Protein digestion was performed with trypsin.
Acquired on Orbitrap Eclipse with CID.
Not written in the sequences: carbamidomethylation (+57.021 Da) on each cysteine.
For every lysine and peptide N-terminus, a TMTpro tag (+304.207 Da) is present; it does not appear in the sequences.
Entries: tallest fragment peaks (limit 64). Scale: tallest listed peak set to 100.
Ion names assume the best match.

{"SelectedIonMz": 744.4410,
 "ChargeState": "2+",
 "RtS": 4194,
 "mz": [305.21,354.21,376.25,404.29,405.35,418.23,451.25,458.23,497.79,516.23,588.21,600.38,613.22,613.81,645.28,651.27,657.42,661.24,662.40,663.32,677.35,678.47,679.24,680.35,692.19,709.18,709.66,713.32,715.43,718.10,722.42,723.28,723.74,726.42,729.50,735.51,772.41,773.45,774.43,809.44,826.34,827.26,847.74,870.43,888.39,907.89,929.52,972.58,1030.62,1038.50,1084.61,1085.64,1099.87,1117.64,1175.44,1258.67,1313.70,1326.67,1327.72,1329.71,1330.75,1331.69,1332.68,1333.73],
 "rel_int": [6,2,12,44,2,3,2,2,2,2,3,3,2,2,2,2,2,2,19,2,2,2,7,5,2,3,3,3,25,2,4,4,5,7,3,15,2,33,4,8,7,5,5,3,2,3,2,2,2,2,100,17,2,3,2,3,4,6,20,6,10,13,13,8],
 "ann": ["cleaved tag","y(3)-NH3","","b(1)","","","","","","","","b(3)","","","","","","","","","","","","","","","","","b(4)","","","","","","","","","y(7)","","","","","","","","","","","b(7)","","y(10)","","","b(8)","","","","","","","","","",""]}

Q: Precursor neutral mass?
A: (m/z − 1.00728) × 2 = 1486.867 Da.

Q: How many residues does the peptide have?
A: It has 11 residues.

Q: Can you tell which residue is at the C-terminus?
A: Arginine, i.e. R.

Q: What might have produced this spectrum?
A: VPVDLTTSPVR (prob. 0.99)